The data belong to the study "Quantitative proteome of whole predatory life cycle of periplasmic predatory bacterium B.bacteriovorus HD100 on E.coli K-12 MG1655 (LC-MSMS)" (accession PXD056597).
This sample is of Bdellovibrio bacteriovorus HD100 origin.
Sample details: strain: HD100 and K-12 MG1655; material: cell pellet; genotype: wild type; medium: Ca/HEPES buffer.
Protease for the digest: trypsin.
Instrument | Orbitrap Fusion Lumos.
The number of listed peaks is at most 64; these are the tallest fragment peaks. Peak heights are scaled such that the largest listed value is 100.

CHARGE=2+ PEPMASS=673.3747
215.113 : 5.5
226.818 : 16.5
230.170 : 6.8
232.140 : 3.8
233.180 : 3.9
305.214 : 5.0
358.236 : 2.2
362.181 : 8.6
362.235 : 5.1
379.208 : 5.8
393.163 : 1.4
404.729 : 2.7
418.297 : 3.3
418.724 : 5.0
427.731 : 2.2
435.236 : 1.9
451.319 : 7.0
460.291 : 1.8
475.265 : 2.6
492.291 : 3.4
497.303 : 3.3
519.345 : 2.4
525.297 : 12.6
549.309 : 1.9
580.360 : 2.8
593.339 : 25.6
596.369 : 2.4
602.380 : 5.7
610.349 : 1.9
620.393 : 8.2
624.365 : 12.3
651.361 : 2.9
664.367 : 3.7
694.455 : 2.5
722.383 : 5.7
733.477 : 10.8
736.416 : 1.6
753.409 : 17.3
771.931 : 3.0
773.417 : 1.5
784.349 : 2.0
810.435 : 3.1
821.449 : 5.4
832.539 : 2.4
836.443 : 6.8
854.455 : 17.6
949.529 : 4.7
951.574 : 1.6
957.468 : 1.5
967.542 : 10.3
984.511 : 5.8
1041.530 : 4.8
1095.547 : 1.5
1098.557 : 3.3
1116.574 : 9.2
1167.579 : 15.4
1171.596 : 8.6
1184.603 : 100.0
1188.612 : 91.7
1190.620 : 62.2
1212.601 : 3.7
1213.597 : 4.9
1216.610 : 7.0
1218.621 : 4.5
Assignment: [TMTpro]-GYVETLFGR (prob. 0.99)
Calculated mass: 1344.7362 Da
Precursor error: -1.0 ppm
Matched intensity: 29%
Bonds covered: 7 of 8
Protein match: DNA polymerase I (polA, Q6MPP6)
Position in protein: 753-761
Measured neutral mass: 1344.735 Da
Peak identities:
232.140 y2
379.208 y3
492.291 y4
593.339 y5
722.383 y6
821.449 y7
984.511 y8
362.235 b1
525.297 b2
624.365 b3
753.409 b4
854.455 b5
967.542 b6
215.113 y2-NH3
362.181 y3-NH3
475.265 y4-NH3
836.443 b5-H2O
949.529 b6-H2O
497.303 a2
596.369 a3
664.367 precursor-H2O++
305.214 cleaved tag